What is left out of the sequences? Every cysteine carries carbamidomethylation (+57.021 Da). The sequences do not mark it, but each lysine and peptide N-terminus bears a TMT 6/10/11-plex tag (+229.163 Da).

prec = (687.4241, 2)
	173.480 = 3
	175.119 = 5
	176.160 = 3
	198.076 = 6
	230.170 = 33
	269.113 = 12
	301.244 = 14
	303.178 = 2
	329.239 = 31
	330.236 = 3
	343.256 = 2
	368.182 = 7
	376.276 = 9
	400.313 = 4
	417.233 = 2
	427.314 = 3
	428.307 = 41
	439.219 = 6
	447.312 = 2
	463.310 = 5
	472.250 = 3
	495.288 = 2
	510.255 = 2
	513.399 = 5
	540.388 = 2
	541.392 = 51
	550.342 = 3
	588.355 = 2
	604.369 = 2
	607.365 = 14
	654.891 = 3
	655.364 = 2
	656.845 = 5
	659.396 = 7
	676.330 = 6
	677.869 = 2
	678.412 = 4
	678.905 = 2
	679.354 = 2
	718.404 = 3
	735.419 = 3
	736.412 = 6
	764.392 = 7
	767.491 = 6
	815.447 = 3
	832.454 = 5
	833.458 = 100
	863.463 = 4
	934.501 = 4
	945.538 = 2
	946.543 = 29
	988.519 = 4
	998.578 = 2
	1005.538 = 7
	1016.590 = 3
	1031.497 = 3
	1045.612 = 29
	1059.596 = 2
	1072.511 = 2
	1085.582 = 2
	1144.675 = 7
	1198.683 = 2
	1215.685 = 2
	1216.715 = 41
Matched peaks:
  376.276 y1
  463.310 y2
  550.342 y3
  607.365 y4
  736.412 y5
  833.458 y6
  417.233 y6^2+
  946.543 y7
  1045.612 y8
  329.239 b1
  428.307 b2
  541.392 b3
  767.491 b5
  998.578 b8
  718.404 y5-H2O
  815.447 y6-H2O
  301.244 a1
  400.313 a2
  513.399 a3
  678.412 parent-H2O^2+
  678.905 parent-NH3^2+
  230.170 whole tag
Leading candidate: VVLPEGSSK, high
PTMs: only the fixed ones | Chemical formula: C56[13C]8H110N12[15N]2O18 | Intensity explained: 68% | Cleavages seen: 8 of 8 | Precursor neutral mass: 1372.834 Da | Order not fixed by the main ion series: none

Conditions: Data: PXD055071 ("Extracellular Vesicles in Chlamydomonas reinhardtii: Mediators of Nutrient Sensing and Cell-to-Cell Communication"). This one is from Chlamydomonas reinhardtii. Protein digestion was performed with trypsin. These are HCD spectra acquired on Orbitrap Fusion.